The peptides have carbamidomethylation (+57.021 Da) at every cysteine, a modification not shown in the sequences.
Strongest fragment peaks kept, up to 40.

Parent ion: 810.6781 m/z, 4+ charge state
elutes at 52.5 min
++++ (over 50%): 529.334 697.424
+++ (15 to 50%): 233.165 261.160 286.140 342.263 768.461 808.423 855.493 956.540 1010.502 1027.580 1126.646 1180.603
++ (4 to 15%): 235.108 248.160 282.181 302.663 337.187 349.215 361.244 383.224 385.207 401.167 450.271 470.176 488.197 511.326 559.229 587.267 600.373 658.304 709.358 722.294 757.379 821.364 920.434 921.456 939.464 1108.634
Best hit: LFYDGLVMALGIYASDVDAVVATSAPAPALTK (confidence 99%)
Modifications: none; Theoretical neutral mass: 3238.6836 Da; Error: -0.1 ppm; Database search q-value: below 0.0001; Protein's organism: Echinococcus multilocularis; Stretches of unproven order: L1-F2, Y3-L6, L10-G11, I12-V20, P28-A29, T31-K32
Identified fragments: 697.424 -> y7; 529.334 -> y5; 233.165 -> a2; 1027.580 -> y11; 956.540 -> y10; 768.461 -> y8; 855.493 -> y9; 1126.646 -> y12; 286.140 -> int. DGL; 1010.502 -> b9; 261.160 -> b2; 1180.603 -> b11; 808.423 -> b7; 282.181 -> int. PAL; 337.187 -> int. APAP; 385.207 -> int. DGLV; 939.464 -> b8; 450.271 -> int. PAPAL; 248.160 -> y2; 709.358 -> b6; 349.215 -> y7²⁺; 600.373 -> y6; 1108.634 -> y12-H2O; 235.108 -> int. YA; 511.326 -> y5-H2O; 361.244 -> y3; 401.167 -> int. DVDA; 921.456 -> b8-H2O

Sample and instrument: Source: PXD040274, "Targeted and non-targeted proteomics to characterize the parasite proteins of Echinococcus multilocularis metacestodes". Organism of origin: Echinococcus multilocularis. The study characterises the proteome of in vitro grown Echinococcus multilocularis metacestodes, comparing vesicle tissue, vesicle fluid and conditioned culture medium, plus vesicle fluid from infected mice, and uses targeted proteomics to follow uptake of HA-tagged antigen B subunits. Conditions of this sample: material: metacestode vesicle tissue; method: nanoLC C18, Q Exactive, data-dependent label-free. enzyme=trypsin. Precursor fragmentation: HCD.